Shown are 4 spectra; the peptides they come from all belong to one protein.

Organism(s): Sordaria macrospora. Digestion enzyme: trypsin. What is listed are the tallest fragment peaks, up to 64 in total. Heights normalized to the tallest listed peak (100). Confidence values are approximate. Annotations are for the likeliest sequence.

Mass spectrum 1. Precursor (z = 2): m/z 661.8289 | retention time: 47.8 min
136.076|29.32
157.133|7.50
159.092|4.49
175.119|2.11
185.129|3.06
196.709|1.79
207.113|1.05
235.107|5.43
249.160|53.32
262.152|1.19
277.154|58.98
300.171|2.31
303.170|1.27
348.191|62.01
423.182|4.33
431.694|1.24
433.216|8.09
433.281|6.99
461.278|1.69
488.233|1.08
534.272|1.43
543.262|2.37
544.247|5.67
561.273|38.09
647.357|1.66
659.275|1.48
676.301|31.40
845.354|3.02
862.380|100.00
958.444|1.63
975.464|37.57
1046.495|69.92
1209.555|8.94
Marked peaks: 136.076: imm Y; 157.133: internal AI-CO; 159.092: imm W; 175.119: y1; 185.129: internal AI; 207.113: internal YA-CO; 235.107: internal YA; 249.160: a2; 262.152: y2; 277.154: b2; 300.171: internal IW; 348.191: b3; 423.182: y7-NH3 2+; 431.694: y7 2+; 433.216: y4; 433.281: a4; 461.278: b4; 488.233: y8 2+; 534.272: internal YAIW; 543.262: y5-H2O; 544.247: y5-NH3; 561.273: y5; 647.357: b5; 659.275: y6-NH3; 676.301: y6; 845.354: y7-NH3; 862.380: y7; 958.444: y8-NH3; 975.464: y8; 1046.495: y9; 1209.555: y10
Best candidate: IYAIWDQGNSR
P(correct): 0.99

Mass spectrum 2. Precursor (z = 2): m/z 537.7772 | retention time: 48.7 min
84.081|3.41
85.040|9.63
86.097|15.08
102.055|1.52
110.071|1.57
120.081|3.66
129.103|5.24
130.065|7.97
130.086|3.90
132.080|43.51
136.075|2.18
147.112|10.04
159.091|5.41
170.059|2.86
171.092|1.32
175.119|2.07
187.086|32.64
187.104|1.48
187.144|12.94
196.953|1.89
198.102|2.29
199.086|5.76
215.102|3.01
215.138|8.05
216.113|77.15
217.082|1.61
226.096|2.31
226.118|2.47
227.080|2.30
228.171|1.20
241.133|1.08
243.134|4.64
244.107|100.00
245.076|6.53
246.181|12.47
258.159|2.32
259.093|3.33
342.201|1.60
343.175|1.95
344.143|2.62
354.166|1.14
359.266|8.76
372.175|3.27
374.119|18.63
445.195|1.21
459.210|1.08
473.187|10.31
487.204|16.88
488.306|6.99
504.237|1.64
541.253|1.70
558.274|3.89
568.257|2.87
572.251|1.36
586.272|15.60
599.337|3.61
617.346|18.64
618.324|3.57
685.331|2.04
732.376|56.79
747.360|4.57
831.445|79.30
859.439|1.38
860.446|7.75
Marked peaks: 84.081: imm K-NH3; 86.097: imm L/I; 102.055: imm E; 129.103: y1-H2O; 130.086: y1-NH3; 147.112: y1; 159.091: imm W; 215.102: internal VD; 215.138: internal EL-CO; 216.113: a2; 217.082: internal DE-CO; 226.096: b2-H2O; 228.171: y2-H2O; 243.134: internal EL; 244.107: b2; 245.076: internal DE; 246.181: y2; 259.093: internal EE; 342.201: internal ELV; 343.175: b3; 344.143: internal VDE; 354.166: internal EEL-H2O; 359.266: y3; 372.175: internal EEL; 374.119: internal DEE; 473.187: internal VDEE; 487.204: internal DEEL; 488.306: y4; 599.337: y5-H2O; 617.346: y5; 732.376: y6; 831.445: y7
Best candidate: GWVDEELVK
P(correct): 0.99

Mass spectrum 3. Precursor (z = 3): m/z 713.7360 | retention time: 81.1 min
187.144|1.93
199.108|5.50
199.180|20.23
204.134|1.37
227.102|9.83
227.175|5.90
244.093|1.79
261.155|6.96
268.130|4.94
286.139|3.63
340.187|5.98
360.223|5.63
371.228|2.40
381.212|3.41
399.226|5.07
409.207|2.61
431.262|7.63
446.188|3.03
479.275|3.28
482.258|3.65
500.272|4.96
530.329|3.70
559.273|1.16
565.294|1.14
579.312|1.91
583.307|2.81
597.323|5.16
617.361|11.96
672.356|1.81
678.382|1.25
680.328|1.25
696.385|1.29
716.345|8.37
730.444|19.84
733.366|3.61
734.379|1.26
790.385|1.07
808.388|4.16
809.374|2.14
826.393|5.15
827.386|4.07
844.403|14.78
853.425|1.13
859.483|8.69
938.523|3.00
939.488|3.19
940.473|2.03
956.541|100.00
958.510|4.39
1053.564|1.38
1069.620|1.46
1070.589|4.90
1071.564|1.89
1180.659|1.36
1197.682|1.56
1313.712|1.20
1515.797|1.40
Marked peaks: 199.108: internal PE-CO; 199.180: a2; 204.134: y2; 227.102: internal PE; 227.175: b2; 244.093: internal DQ; 261.155: y3; 268.130: internal PST-H2O; 286.139: internal PST; 340.187: internal LPE; 360.223: y4; 371.228: internal LSVA; 399.226: internal IPST; 431.262: y5; 446.188: internal TTDQ; 500.272: internal PSTIT; 530.329: y6; 597.323: internal PELSVA; 617.361: y7; 730.444: y8; 859.483: y9; 938.523: y10-H2O; 956.541: y10; 1069.620: y11; 1180.659: y12-NH3; 1197.682: y12
Best candidate: LIPSTITTDQLPELSVAVGGK
P(correct): 0.99

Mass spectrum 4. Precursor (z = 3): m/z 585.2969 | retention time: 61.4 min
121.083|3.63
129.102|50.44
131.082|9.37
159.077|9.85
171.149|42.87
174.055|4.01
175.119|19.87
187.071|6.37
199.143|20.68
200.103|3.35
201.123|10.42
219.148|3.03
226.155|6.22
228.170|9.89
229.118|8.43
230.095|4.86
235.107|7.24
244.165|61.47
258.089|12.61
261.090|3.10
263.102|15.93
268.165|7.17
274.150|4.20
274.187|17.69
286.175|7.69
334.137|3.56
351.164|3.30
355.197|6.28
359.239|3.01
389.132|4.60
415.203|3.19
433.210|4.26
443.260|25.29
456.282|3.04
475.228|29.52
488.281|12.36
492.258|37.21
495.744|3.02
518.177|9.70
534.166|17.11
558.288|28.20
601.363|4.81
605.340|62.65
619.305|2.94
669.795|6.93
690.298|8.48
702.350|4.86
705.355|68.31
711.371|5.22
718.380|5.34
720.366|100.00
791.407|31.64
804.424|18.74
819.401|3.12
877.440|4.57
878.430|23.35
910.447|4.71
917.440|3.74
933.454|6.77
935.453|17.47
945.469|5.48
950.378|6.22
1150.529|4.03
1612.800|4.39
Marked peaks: 175.119: y1; 228.170: b2; 274.187: y2; 456.282: b4; 475.228: y3-NH3; 492.258: y3; 605.340: y4; 702.350: y5-H2O; 718.380: b6; 720.366: y5; 791.407: y6; 819.401: y14-NH3 2+; 877.440: precursor 2+; 878.430: y7; 917.440: y8-H2O; 935.453: y8; 945.469: b9-H2O
Best candidate: VKLDFDTGSADLW(diox)VR
P(correct): 0.90

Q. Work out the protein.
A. Peptidase A1 domain-containing protein (SMACR_07843, A0A8S8ZLD4).

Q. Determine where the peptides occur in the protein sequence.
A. VKLDFDTGSADLWVR (130-144), GWVDEELVK (284-292), LIPSTITTDQLPELSVAVGGK (367-387), IYAIWDQGNSR (429-439).

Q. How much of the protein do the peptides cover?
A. 11% (56 of 493 residues).